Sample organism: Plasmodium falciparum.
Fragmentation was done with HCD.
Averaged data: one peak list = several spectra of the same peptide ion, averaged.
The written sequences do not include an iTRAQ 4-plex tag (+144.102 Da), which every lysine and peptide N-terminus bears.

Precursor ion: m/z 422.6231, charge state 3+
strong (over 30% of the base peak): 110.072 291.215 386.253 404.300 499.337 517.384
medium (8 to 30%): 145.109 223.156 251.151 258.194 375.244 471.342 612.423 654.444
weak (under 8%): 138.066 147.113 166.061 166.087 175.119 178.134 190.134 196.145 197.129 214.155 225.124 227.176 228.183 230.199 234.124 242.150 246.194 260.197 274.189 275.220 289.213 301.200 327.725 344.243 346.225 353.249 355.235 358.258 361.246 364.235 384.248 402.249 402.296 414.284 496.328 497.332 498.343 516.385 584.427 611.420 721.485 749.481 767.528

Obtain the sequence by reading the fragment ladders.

For the precursor at m/z 422.6231 in charge state 3+, the neutral mass is 1264.847 Da.

y ions, from the C-terminus, starting at water plus a proton (19.018):
y1 291.215: +272.197 = K(+144.10)
y2 404.300: +113.085 = L/I
y3 517.384: +113.084 = L/I
y4 654.444: +137.060 = H
y5 767.528: +113.084 = L/I
From the final y ion to the full peptide (MH+): 498.33 = a gap, left open

b ions: N-terminus first, starting mass one proton (1.007):
b1 258.194: +257.187 = L/I with the terminal +144.10
b2 386.253: +128.059 = Q
b3 499.337: +113.084 = L/I
b4 612.423: +113.086 = L/I
b5 749.481: +137.058 = H
Taking water and the last b ion from MH+ leaves 498.36 = a gap, left open

The peptide that matches is IQILHILK, with a calculated mass of 1264.847 Da. The steps do not tell L from I, so the letters chosen there are not shown by the ladders.

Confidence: near certain, 99%
Peak labels: [(110.07, "immonium H"), (145.11, "cleaved tag"), (214.16, "internal-QI-CO"), (223.16, "internal-LH-CO"), (227.18, "internal-IL"), (230.20, "a1"), (242.15, "internal-QI"), (251.15, "internal-LH"), (258.19, "b1"), (274.19, "y1-NH3"), (291.22, "y1"), (327.73, "y4(2+)"), (355.24, "internal-QIL"), (358.26, "a2"), (364.24, "internal-ILH"), (375.24, "b5(2+)"), (386.25, "b2"), (404.30, "y2"), (471.34, "a3"), (496.33, "y7-NH3(2+)"), (499.34, "b3"), (517.38, "y3"), (584.43, "a4"), (612.42, "b4"), (654.44, "y4"), (721.49, "a5"), (749.48, "b5"), (767.53, "y5")]